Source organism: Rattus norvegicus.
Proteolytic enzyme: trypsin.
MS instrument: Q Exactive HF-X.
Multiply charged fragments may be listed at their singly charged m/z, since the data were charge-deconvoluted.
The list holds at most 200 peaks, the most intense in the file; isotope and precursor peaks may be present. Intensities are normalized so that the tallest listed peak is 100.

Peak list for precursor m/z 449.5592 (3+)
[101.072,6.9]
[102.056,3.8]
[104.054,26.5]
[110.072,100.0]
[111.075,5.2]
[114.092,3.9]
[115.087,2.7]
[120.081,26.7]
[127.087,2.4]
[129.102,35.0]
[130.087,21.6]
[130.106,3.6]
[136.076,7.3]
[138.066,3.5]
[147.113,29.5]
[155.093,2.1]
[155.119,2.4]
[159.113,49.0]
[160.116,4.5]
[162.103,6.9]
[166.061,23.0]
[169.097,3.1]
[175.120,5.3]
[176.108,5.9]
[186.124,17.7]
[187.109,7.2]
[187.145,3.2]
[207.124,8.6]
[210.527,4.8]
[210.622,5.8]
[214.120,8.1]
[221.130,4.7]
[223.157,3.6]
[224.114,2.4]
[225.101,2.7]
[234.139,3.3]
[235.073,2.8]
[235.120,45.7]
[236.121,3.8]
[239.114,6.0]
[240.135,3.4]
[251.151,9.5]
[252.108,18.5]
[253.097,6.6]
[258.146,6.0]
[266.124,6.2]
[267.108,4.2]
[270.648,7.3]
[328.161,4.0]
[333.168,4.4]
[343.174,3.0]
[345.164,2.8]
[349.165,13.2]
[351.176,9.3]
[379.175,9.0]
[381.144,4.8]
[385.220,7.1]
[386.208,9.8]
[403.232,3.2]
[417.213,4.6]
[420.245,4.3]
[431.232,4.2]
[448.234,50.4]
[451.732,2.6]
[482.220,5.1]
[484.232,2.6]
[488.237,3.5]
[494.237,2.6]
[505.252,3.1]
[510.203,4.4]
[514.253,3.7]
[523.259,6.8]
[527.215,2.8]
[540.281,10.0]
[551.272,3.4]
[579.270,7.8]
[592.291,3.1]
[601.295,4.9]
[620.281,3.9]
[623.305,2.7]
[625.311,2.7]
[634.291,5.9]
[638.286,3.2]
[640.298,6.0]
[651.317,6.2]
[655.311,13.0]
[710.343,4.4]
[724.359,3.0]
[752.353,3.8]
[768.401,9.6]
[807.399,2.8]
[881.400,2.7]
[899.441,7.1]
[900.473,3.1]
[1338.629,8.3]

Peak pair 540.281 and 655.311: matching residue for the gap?
A residue mass of 115.027, that of aspartate (D), matches the observed gap of 115.030.

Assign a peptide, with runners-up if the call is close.
PHNVMIDHQQK 99%

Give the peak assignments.
imm H (110.072), b2 (235.120), y1-H2O (129.102), y1 (147.113), imm M (104.054), y1-NH3 (130.087), int(HN) (252.108), int(NV-CO) (186.124), b3 (349.165), y5 (655.311), y4 (540.281), y3-NH3 (386.208), y6 (768.401), int(HNV) (351.176), a2 (207.124), int(NV) (214.120), b5 (579.270), y4^2 (270.648), y3-H2O (385.220), y7 (899.441), imm Q (101.072), y4-NH3 (523.259), int(HQ) (266.124), y2-NH3 (258.146), imm H iso1 (111.075), int(HNVM) (482.220), y5^2 (328.161), b2 iso1 (236.121), y1-H2O iso1 (130.106), y3 (403.232), y5-NH3 (638.286), y10^2 (625.311), int(IDHQ) (494.237), int(HN-CO) (224.114)

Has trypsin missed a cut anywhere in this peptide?
The peptide contains none.

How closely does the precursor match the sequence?
The deviation from the calculated m/z of 449.5593 is -0.2 ppm.

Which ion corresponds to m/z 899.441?
The peak at m/z 899.441 comes from y7, that is, the last 7 residues (MIDHQQK), charge 1+.

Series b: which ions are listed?
b2, b3 and b5.